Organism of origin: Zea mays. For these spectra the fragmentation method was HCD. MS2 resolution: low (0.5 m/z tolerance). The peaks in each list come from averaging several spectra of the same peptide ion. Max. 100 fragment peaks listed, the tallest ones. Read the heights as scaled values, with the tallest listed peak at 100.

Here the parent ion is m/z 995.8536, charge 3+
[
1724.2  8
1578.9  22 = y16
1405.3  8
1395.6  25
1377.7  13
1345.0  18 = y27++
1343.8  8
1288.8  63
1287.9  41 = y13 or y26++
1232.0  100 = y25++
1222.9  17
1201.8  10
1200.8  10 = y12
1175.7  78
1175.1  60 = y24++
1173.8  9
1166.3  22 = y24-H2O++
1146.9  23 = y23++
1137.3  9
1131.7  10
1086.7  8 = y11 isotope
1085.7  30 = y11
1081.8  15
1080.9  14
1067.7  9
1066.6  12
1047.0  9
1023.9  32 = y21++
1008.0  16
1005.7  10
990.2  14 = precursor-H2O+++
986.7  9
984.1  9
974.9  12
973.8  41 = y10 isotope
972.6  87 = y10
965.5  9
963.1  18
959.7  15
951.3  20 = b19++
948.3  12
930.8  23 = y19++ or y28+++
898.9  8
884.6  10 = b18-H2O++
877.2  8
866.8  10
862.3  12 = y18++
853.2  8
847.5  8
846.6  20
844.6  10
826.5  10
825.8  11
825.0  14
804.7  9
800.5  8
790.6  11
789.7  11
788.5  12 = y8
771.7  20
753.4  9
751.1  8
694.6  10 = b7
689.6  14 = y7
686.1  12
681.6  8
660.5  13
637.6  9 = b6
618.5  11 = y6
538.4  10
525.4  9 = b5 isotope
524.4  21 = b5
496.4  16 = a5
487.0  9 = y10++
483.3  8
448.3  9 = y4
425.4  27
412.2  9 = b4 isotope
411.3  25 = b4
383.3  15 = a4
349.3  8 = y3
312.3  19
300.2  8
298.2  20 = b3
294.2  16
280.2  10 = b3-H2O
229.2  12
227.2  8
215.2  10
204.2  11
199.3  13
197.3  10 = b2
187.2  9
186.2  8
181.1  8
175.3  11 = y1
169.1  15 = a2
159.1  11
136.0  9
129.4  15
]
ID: VPTIILGMDVSHGSPGHSDIPSVAAVVSSR
Estimated confidence: secure, 99%
Modified residues: none
Calculated monoisotopic mass: 2984.5390 Da
Explained intensity: 49%
Cleavages seen: 18 of 29
Stretches of unproven order: V1-P2, M8-D9, V10-H12, G13-S14, P15-S18, P21-S22, A25-V26